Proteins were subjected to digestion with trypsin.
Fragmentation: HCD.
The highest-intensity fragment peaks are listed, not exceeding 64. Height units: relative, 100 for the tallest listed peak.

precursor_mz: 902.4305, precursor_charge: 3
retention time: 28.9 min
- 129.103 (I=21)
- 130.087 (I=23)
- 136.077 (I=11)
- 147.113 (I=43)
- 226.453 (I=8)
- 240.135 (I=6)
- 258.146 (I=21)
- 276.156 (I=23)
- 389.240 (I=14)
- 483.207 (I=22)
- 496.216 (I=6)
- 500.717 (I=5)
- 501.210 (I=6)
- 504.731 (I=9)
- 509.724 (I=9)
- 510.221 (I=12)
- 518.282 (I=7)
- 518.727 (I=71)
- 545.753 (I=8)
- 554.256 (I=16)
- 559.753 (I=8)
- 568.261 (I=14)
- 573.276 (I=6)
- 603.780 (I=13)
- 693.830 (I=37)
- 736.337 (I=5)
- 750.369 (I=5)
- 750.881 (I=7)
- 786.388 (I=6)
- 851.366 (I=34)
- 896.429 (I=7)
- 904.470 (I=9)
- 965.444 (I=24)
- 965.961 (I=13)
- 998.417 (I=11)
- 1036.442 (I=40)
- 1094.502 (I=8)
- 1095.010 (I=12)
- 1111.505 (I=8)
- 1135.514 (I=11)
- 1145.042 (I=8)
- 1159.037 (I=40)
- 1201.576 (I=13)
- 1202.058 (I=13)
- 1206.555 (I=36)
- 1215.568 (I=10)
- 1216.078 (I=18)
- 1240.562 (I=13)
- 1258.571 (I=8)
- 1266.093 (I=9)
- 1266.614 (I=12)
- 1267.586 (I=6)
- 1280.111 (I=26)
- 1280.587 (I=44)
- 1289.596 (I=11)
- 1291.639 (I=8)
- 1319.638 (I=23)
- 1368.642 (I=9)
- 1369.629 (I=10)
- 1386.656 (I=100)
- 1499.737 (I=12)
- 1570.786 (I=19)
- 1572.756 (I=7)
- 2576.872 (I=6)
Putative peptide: GRGGSTGYDNAVALPAGGRGDEEELEK
How sure: 0.99
Modified residues: none; Elemental formula: C111H177N35O44; Mass error: +0.3 ppm; Bond coverage: 13 of 26; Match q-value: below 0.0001; Stretches of unproven order: G1-G7, A16-E23
Assignments:
129.103	y1-H2O
130.087	y1-NH3
136.077	immonium Y
147.113	y1
258.146	y2-H2O
276.156	y2
389.240	y3
483.207	b10++
509.724	b11-H2O++
518.282	y4
518.727	b11++
559.753	b12-NH3++
568.261	b12++
573.276	b7
603.780	b13++
693.830	y13++
736.337	b8
750.369	y14++
851.366	b9
896.429	prec-H2O+++
1036.442	b11
1094.502	b23++
1095.010	b23++ M+1
1135.514	b12
1159.037	b24++
1206.555	b13
1215.568	b25++
1216.078	b25++ M+1
1289.596	y12
1291.639	a14
1319.638	b14
1368.642	y13-H2O
1369.629	y13-NH3
1386.656	y13
1499.737	y14
1570.786	y15